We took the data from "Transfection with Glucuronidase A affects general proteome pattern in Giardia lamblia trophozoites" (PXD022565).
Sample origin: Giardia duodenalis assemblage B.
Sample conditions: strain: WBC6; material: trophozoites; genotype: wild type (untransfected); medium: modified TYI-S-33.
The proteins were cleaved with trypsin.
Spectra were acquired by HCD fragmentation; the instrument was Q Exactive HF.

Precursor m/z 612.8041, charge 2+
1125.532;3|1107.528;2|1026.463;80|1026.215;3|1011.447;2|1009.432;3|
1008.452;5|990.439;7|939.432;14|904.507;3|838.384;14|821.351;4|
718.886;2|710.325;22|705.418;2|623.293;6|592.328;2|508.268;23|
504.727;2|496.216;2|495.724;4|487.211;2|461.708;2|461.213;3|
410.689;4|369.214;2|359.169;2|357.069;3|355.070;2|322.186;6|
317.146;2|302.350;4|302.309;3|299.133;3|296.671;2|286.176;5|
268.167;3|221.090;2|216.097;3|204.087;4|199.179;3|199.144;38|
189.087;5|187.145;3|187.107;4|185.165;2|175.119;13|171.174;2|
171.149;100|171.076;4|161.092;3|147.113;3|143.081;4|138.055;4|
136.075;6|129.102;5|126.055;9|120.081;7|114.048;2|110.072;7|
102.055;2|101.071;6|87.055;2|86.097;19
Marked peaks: 175.119 y1 | 322.186 y2 | 508.268 y3 | 623.293 y4 | 710.325 y5 | 838.384 y6 | 939.432 y7 | 1026.463 y8 | 1125.532 y9 | 199.144 b2 | 286.176 b3 | 821.351 y6-NH3 | 410.689 y6-H2O++ | 461.213 y7-H2O++ | 461.708 y7-NH3++ | 1008.452 y8-H2O | 1009.432 y8-NH3 | 504.727 y8-H2O++ | 1107.528 y9-H2O | 268.167 b3-H2O | 369.214 b4-H2O | 171.149 a2 | 161.092 ST-CO internal | 171.076 ST-H2O internal | 187.107 VS internal | 189.087 ST internal | 216.097 QS internal | 299.133 STQ-H2O internal | 317.146 STQ internal | 101.071 immonium Q | 120.081 immonium F
Call: VVSTQSDWFR
Match probability: 0.99
Monoisotopic mass: 1223.5935 Da
Error: +0.1 ppm
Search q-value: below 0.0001